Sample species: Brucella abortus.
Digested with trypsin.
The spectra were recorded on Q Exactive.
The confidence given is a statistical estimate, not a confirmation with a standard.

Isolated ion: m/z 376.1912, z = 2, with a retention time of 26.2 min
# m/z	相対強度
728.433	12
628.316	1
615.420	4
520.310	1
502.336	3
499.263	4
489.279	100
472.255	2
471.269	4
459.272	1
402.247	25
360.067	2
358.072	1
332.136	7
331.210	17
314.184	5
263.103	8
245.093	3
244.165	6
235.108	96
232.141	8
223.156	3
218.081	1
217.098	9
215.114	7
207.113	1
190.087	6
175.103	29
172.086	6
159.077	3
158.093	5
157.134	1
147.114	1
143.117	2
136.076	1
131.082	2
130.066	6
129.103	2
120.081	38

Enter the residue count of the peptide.
Peptide length = 7 residues.

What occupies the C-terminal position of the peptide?
Arginine, R.

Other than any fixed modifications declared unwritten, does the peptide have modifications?
None.

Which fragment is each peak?
232.141 is y2+ +GR, 331.210 is y3+ +V, 402.247 is y4+ +A, 489.279 is y5+ +S, 263.103 is b2+ +DF, 158.093 is y1-NH3+, 215.114 is y2-NH3+, 314.184 is y3-NH3+, 471.269 is y5-H2O+, 472.255 is y5-NH3+, 245.093 is b2-H2O+, 235.108 is a2+, 131.082 is int SA-CO, 159.077 is int SA, 120.081 is Imm-F

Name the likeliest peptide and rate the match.
DFSAVGR
Probability correct: 0.99
Alternatives: none

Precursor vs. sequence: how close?
Computed m/z 376.1903, giving +2.4 ppm error.

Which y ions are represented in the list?
y2, y3, y4 and y5.